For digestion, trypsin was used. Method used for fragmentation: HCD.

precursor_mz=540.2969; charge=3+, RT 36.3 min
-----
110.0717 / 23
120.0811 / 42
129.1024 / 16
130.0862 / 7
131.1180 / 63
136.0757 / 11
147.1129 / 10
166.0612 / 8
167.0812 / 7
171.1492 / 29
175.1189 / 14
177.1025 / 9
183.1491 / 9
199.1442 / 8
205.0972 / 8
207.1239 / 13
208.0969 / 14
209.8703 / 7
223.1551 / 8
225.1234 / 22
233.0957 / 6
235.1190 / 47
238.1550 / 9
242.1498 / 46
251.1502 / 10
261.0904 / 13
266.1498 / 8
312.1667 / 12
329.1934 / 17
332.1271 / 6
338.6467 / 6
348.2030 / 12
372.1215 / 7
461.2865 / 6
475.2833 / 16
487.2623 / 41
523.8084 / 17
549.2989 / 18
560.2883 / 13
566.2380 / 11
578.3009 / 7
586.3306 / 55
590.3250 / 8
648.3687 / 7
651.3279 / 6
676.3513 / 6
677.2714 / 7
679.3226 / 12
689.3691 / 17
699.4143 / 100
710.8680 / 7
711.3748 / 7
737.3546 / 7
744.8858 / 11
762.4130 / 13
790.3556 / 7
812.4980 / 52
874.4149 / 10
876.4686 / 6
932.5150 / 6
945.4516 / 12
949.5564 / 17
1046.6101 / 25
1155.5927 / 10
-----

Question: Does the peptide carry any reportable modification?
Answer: No, nothing to report.

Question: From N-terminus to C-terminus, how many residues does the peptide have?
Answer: It has 15 residues.

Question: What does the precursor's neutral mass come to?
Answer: 1617.869 Da = 3 × (m/z − 1.00728).

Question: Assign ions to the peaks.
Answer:
175.1189 y1
329.1934 y3
487.2623 y5
586.3306 y6
699.4143 y7
812.4980 y8
949.5564 y9
475.2833 y9^2
1046.6101 y10
523.8084 y10^2
689.3691 y13^2
242.1498 b2
312.1667 y3-NH3
744.8858 y14-NH3^2
225.1234 b2-NH3
790.3556 b7-NH3
207.1239 internal PH-CO
223.1551 internal HI-CO
233.0957 internal ME-CO
235.1190 internal PH
251.1502 internal HI
261.0904 internal ME
332.1271 internal MEA
348.2030 internal PHI
461.2865 internal PHII
110.0717 imm H

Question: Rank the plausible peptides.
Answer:
  LQMEAPHIIVGTPGR: 99%

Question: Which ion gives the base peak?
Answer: Identity of m/z 699.4143: y7 - the last 7 residues (IVGTPGR), charge 1+.

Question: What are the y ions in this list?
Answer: y1, y3, y5, y6, y7, y8, y9, y10 and y13.

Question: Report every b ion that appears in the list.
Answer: b2.